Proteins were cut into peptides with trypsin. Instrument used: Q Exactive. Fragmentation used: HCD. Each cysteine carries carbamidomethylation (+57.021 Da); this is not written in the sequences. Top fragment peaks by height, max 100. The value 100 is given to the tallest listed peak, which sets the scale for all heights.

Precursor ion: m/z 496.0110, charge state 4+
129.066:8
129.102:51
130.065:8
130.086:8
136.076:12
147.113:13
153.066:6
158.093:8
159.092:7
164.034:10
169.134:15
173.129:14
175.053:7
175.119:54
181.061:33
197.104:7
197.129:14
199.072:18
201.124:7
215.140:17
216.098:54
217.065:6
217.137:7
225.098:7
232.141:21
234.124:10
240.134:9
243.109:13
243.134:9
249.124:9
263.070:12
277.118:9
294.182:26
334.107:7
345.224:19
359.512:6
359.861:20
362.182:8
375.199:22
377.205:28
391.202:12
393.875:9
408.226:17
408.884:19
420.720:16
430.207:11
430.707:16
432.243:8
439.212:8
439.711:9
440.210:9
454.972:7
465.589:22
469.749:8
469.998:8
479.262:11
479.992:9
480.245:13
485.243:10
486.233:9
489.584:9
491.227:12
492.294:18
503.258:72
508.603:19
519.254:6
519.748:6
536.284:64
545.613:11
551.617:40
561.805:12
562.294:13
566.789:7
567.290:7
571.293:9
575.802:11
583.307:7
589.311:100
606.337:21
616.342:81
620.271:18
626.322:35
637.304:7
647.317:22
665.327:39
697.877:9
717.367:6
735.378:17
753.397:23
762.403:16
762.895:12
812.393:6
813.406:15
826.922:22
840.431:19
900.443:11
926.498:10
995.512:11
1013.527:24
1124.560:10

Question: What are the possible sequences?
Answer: SQLEEGREVLSHLQAQ[Deamidated]R, probability 95%

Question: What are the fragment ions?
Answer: 589.311 is y15+++, 616.342 is y5, 503.258 is y4, 216.098 is b2, 175.119 is y1, 551.617 is y14+++, 377.205 is y6++, 753.397 is y6, 375.199 is y3, 465.589 is y12+++, 826.922 is y14++, 840.431 is y7, 508.603 is y13+++, 199.072 is b2-NH3, 215.140 is internal-LE-CO, 762.403 is y13++, 420.720 is y7++, 173.129 is internal-LS-CO, 562.294 is b10-H2O++, 1124.560 is b10-NH3, 440.210 is b4-H2O, 486.233 is y4-NH3, 571.293 is b10++, 697.877 is y12++, 243.134 is internal-LE, 158.093 is y1-NH3, 201.124 is internal-LS, 197.104 is internal-SH-CO, 225.098 is internal-SH